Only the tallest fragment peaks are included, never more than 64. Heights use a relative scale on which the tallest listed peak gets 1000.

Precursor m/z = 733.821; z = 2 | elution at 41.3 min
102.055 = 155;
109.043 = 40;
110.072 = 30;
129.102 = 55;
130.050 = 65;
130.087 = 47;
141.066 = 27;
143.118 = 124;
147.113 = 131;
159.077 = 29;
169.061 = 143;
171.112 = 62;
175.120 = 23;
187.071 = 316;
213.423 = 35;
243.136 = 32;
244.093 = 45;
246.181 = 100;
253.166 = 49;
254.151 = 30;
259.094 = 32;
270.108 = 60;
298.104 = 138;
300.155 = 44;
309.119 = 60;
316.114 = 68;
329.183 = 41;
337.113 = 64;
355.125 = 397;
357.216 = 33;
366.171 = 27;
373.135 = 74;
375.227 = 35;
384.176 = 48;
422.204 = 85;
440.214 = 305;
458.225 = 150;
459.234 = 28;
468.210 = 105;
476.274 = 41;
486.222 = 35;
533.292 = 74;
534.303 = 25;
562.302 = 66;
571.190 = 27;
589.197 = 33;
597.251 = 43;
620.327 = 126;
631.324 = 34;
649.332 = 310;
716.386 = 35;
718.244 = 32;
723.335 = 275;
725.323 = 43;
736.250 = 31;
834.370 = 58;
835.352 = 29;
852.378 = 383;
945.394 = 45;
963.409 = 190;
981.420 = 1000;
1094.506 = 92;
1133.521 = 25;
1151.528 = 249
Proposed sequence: EGEGIEECSGTEVK
ID confidence: 0.99
Alternatives: nothing close
Modifications: none; Cleavages seen: 12 of 13; Protein match: Protein 4.1 (Epb41, P48193); Location: 174-187
Fragment matches:
a1 102.055
y1-H2O 129.102
y1-NH3 130.087
internal-GI-CO 143.118
y1 147.113
a2 159.077
b2-H2O 169.061
internal-GI 171.112
b2 187.071
internal-IE 243.136
internal-GEG 244.093
y2 246.181
internal-EE 259.094
b3-H2O 298.104
internal-EGI 300.155
b3 316.114
b4-H2O 355.125
y3-H2O 357.216
b4 373.135
y3 375.227
a5 458.225
b5-H2O 468.210
y4 476.274
b5 486.222
y5 533.292
b6-H2O 597.251
y6 620.327
y7 723.335
y8-H2O 834.370
y8-NH3 835.352
y8 852.378
y9-H2O 963.409
y9 981.420
y10 1094.506
y11-H2O 1133.521
y11 1151.528

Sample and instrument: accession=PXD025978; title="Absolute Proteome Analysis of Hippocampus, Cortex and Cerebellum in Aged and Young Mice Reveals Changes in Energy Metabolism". Source organism: Mus musculus. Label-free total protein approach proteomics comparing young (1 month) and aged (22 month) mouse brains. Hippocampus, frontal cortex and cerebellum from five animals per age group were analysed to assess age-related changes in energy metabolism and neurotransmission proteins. Conditions of this sample: strain: C57BL/10J; extract: SDS lysate, MED FASP LysC and trypsin digest. For digestion, trypsin was used. The mass spectrometer used was Q Exactive HF, with HCD as the fragmentation method.